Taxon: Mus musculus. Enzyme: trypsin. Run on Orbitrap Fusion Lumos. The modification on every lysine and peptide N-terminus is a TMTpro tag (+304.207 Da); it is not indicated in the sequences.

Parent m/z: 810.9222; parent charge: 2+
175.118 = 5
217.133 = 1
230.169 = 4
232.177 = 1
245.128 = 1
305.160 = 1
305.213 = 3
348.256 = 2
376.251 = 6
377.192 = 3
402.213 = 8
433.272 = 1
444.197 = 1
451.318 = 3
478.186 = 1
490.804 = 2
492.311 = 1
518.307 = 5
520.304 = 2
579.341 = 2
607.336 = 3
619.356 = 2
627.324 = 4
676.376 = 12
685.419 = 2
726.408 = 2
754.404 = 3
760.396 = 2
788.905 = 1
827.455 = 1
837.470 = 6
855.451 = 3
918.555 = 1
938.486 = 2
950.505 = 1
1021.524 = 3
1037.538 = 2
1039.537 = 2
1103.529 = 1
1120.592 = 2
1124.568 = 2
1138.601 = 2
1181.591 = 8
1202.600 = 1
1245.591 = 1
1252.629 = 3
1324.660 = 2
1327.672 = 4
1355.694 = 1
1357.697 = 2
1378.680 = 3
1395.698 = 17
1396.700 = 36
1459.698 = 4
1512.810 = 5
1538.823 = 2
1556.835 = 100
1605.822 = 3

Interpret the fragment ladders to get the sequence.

Since the precursor at m/z 810.9222 has charge 2+, its neutral mass is 1619.830 Da.

y series read C-terminus first; origin at water plus a proton (19.018):
y1 175.118: +156.100 = R
y? 518.307: +343.189 = an open gap
y? 619.356: +101.049 = T
y? 1245.591: +626.235 = an open gap
The gap from the last y ion to the whole peptide (MH+) is 375.25, which corresponds to A with the terminal +304.21

b ladder as read from the N-terminus, with a proton (1.007) as the base:
b1 376.251: +375.244 = A with the terminal +304.21
b2 433.272: +57.021 = G
b3 520.304: +87.032 = S
b4 607.336: +87.032 = S
b5 754.404: +147.068 = F
b6 855.451: +101.047 = T
b8 1103.529: +248.078 = a gap that may be M(+15.99) + T (this step gives no order)
b9 1202.600: +99.071 = V
Between the last b ion and the whole peptide (MH+ - H2O): 400.23 = an open gap

From b 855.451, y 619.356 and the neutral mass: 147.04 = M(+15.99)
From b 1202.600, y 175.118 and the neutral mass: 244.13 = a gap that may be F + P, or L/I + M (this step gives no order)

Reading, N- to C-terminus: AGSSFTM(+15.99)TV{244.13}R (unresolved stretches are given as masses).

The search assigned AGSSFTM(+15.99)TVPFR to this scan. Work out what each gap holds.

PF accounts for the 244.13 gap (calc. 244.121).
Its calculated mass is 1619.830 Da, and the precursor gives 1619.830.

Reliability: very high
Peak assignments: y1 = 175.118 | y2-NH3 = 305.160 | whole tag = 305.213 | a1 = 348.256 | b1 = 376.251 | y3-NH3 = 402.213 | b2 = 433.272 | a3 = 492.311 | y4 = 518.307 | b3 = 520.304 | a4 = 579.341 | b4 = 607.336 | y5 = 619.356 | a5 = 726.408 | b5 = 754.404 | a6 = 827.455 | b6 = 855.451 | b7-CH4SO = 938.486 | y8-CH4SO = 950.505 | y9-CH4SO = 1037.538 | b8-CH4SO = 1039.537 | b8 = 1103.529 | y10-CH4SO = 1124.568 | b9-CH4SO = 1138.601 | y11-CH4SO = 1181.591 | b9 = 1202.600 | y11 = 1245.591